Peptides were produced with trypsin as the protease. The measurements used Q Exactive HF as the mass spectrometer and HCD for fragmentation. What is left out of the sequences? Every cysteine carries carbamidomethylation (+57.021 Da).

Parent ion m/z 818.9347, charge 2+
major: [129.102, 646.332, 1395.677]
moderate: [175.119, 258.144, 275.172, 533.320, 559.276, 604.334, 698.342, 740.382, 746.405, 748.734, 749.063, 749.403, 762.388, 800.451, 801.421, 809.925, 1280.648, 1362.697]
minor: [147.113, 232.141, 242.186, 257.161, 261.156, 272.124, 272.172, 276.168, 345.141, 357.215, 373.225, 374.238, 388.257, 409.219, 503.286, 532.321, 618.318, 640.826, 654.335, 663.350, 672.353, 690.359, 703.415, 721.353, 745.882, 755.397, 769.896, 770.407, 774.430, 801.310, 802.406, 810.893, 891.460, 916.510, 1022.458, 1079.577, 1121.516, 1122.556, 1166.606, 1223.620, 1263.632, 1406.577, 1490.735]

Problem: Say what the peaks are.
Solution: 147.113 = y1 | 275.172 = y2 | 374.238 = y3 | 503.286 = y4 | 618.318 = y5 | 746.405 = y6 | 409.219 = y7²⁺ | 916.510 = y8 | 1079.577 = y9 | 1166.606 = y10 | 1223.620 = y11 | 1280.648 = y12 | 640.826 = y12²⁺ | 1395.677 = y13 | 698.342 = y13²⁺ | 762.388 = y14²⁺ | 242.186 = b2 | 357.215 = b3 | 721.353 = b7 | 891.460 = b9 | 1263.632 = b12 | 1362.697 = b13 | 1490.735 = b14 | 745.882 = b14²⁺ | 129.102 = y1-H2O | 257.161 = y2-H2O | 258.144 = y2-NH3 | 802.406 = b8-H2O | 559.276 = b11-NH3²⁺ | 809.925 = precursor-H2O²⁺

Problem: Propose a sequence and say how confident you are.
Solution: IKDGGSYVAKDEVQK
Match confidence: confident
Alternatives: none close

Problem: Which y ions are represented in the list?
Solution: y1, y2, y3, y4, y5, y6, y7, y8, y9, y10, y11, y12, y13 and y14.

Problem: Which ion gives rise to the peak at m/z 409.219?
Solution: m/z: 409.219 | Ion: y7²⁺ | Description: the last 7 residues (AKDEVQK), charge 2+